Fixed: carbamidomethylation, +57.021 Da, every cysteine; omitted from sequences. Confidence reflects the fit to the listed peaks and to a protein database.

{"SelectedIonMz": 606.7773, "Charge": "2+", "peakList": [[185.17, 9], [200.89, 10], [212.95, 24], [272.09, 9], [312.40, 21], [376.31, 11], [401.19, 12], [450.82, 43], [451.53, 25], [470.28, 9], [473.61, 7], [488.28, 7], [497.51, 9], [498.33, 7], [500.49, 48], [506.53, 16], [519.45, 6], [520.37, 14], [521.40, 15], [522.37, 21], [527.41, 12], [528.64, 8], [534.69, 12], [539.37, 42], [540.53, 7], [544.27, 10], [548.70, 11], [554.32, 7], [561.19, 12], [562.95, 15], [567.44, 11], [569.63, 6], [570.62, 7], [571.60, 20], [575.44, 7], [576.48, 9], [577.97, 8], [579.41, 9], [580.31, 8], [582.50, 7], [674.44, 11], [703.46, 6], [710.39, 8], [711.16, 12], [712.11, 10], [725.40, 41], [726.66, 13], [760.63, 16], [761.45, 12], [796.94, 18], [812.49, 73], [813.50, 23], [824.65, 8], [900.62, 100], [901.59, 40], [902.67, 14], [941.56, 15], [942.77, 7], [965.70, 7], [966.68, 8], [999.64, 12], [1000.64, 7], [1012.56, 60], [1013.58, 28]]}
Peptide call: [+42.0106]-TKESNAK[+42.0106]T[+79.9663]K[+42.0106]
Est. probability: 70%
Competing matches: TK[+42.0106]ESNAK[+42.0106]T[+79.9663]K[+42.0106] [20%]
The site of the modification is ambiguous.
Peak assignments (best match): {"725.40": "y5+", "812.49": "y6+", "941.56": "y7+", "401.19": "b3+", "488.28": "b4+", "522.37": "y3-H2O+", "470.28": "b4-H2O+", "272.09": "b2+ or y2-H3PO4+", "813.50": "y6+ iso1"}

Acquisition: In terms of species, the sample is from Oryza sativa. Seedlings crosslinked with EGS and formaldehyde, proteins extracted and immunoprecipitated with anti-FLAG magnetic beads, eluted, briefly run on SDS-PAGE, in-gel trypsin digestion; LC-MS/MS on Orbitrap Velos Pro. Recorded for this sample: strain: Zhonghua 11 (japonica); material: seedlings; extract: anti-FLAG immunoprecipitation, in-gel trypsin digest. Measurements were performed with LTQ Orbitrap Velos as the instrument. Fragment tolerance: 0.5 m/z.